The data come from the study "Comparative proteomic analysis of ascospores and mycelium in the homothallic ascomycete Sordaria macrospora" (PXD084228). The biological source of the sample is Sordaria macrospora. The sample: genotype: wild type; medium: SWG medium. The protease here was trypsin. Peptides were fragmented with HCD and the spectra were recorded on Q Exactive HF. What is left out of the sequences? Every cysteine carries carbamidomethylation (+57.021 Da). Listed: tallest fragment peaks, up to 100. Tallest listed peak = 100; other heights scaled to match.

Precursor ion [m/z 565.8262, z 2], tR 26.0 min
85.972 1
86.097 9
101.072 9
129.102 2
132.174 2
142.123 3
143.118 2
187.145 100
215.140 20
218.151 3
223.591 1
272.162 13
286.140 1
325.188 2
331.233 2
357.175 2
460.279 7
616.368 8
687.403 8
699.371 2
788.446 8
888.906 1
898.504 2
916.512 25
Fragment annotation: 218.151 is y2; 331.233 is y3; 460.279 is y4; 616.368 is y6; 687.403 is y7; 788.446 is y8; 916.512 is y10; 215.140 is b2; 272.162 is b3; 129.102 is y1-H2O; 898.504 is y10-H2O; 325.188 is b4-H2O; 187.145 is a2; 286.140 is internal GVE; 357.175 is internal AGVE; 86.097 is imm L/I
Putative peptide: TLGATAGVELAK
Certainty: 99%
Other possibilities: none
Formula: C49H87N13O17
Theoretical neutral mass: 1129.6343 Da
Error: +3.1 ppm
Intensity explained: 91%
Bonds covered: 8 of 11
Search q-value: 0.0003
Protein: Mitochondrial phosphate carrier protein (SMACR_04143, A0A8S8ZS97)
Taxon: Sordaria macrospora
Neutral mass: 1129.638 Da
Residues the ladder does not order: T1-L2, G7-V8, A11-K12